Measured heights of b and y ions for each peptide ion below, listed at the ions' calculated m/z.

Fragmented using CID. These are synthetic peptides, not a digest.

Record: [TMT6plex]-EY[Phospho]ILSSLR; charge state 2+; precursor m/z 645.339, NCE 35
(231.64, 3) = y4²⁺;
(288.20, 23) = y2;
(344.72, 2) = y6²⁺;
(359.21, 23) = b1;
(375.24, 41) = y3;
(462.27, 45) = y4;
(575.35, 17) = y5;
(602.24, 26) = b2;
(688.44, 17) = y6;
(715.33, 55) = b3;
(828.41, 100) = b4;
(915.44, 19) = b5;
(931.46, 31) = y7;
(1002.47, 15) = b6;
(1115.56, 25) = b7

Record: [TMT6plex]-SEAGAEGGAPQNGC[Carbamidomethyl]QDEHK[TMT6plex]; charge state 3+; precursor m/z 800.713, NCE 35
(257.17, 1) = y2²⁺;
(317.20, 1) = b1;
(321.69, 2) = y3²⁺;
(376.28, 16) = y1;
(379.21, 2) = y4²⁺;
(443.24, 2) = y5²⁺;
(446.24, 7) = b2;
(513.33, 17) = y2;
(517.28, 4) = b3;
(523.25, 3) = y6²⁺;
(551.76, 8) = y7²⁺;
(574.30, 7) = b4;
(608.78, 14) = y8²⁺;
(642.38, 11) = y3;
(645.34, 10) = b5;
(721.34, 100) = y10²⁺;
(756.86, 7) = y11²⁺;
(757.40, 16) = y4;
(774.38, 19) = b6;
(785.37, 6) = y12²⁺;
(813.88, 7) = y13²⁺;
(831.40, 5) = b7;
(878.40, 1) = y14²⁺;
(885.46, 5) = y5;
(888.43, 21) = b8;
(913.92, 2) = y15²⁺;
(942.43, 5) = y16²⁺;
(959.46, 94) = b9;
(977.95, 5) = y17²⁺;
(1012.93, 4) = b18²⁺;
(1042.47, 2) = y18²⁺;
(1045.49, 4) = y6;
(1102.51, 9) = y7;
(1184.57, 6) = b11;
(1216.56, 6) = y8;
(1298.62, 3) = b12;
(1355.64, 2) = b13;
(1441.67, 5) = y10;
(1758.76, 2) = b16;
(1887.80, 1) = b17

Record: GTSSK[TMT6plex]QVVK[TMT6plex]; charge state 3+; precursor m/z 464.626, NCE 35
(159.08, 1) = b2;
(246.11, 2) = b3;
(333.14, 1) = b4;
(345.70, 7) = b5²⁺;
(351.74, 7) = y4²⁺;
(376.28, 34) = y1;
(409.73, 19) = b6²⁺;
(459.27, 10) = b7²⁺;
(475.34, 100) = y2;
(508.80, 24) = b8²⁺;
(530.37, 4) = y5²⁺;
(573.88, 10) = y6²⁺;
(574.41, 25) = y3;
(617.40, 8) = y7²⁺;
(667.92, 2) = y8²⁺;
(690.40, 5) = b5;
(702.47, 10) = y4

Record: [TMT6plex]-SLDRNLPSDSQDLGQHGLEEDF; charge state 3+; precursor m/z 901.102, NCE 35
(351.21, 2) = b4²⁺;
(408.23, 3) = b5²⁺;
(410.16, 1) = y3;
(464.77, 3) = b6²⁺;
(513.30, 2) = b7²⁺;
(545.31, 9) = b3;
(614.33, 65) = b9²⁺;
(657.85, 3) = b10²⁺;
(721.88, 21) = b11²⁺;
(779.39, 69) = b12²⁺;
(795.34, 2) = y14²⁺;
(835.93, 18) = b13²⁺;
(838.86, 3) = y15²⁺;
(846.36, 100) = y7;
(864.44, 12) = b14²⁺;
(928.54, 31) = b6;
(997.00, 9) = b16²⁺;
(1025.59, 6) = b7;
(1031.44, 10) = y9;
(1082.05, 6) = b18²⁺;
(1144.53, 12) = y10;
(1146.57, 2) = b19²⁺;
(1227.65, 2) = b9;
(1259.55, 2) = y11;
(1268.61, 1) = b21²⁺;
(1474.64, 8) = y13

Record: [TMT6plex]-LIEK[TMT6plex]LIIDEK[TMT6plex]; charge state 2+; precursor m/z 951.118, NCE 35
(343.25, 9) = b1;
(376.28, 23) = y1;
(456.34, 9) = b2;
(505.32, 92) = y2;
(528.37, 5) = b5²⁺;
(584.91, 5) = b6²⁺;
(585.38, 16) = b3;
(620.35, 25) = y3;
(641.45, 4) = b7²⁺;
(658.93, 20) = y7²⁺;
(698.96, 29) = b8²⁺;
(723.45, 8) = y8²⁺;
(733.43, 27) = y4;
(763.48, 5) = b9²⁺;
(779.99, 24) = y9²⁺;
(846.51, 22) = y5;
(959.60, 9) = y6;
(1055.72, 30) = b5;
(1168.81, 33) = b6;
(1281.89, 24) = b7;
(1316.86, 13) = y7;
(1396.92, 100) = b8;
(1445.90, 11) = y8;
(1525.96, 14) = b9;
(1558.98, 10) = y9

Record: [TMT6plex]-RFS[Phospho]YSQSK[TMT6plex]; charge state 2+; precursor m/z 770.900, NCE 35
(339.70, 7) = y4²⁺;
(376.28, 100) = y1;
(386.27, 26) = b1;
(421.23, 2) = y5²⁺;
(432.20, 20) = b4²⁺;
(463.31, 24) = y2;
(475.72, 10) = b5²⁺;
(504.73, 4) = y6²⁺;
(533.34, 20) = b2;
(539.75, 16) = b6²⁺;
(578.27, 6) = y7²⁺;
(583.27, 26) = b7²⁺;
(591.37, 28) = y3;
(678.40, 50) = y4;
(700.34, 32) = b3;
(841.46, 84) = y5;
(863.40, 14) = b4;
(950.43, 11) = b5;
(1008.46, 25) = y6;
(1078.49, 26) = b6;
(1155.53, 12) = y7;
(1165.52, 11) = b7

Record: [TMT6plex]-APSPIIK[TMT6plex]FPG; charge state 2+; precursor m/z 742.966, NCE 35
(301.21, 21) = b1;
(485.29, 6) = b3;
(500.82, 3) = y7²⁺;
(583.39, 33) = b7²⁺;
(592.87, 5) = y9²⁺;
(656.92, 100) = b8²⁺;
(677.42, 11) = y4;
(695.43, 7) = b5;
(705.45, 3) = b9²⁺;
(790.50, 7) = y5;
(808.51, 7) = b6;
(1000.64, 10) = y7;
(1087.67, 2) = y8;
(1165.77, 1) = b7;
(1184.72, 42) = y9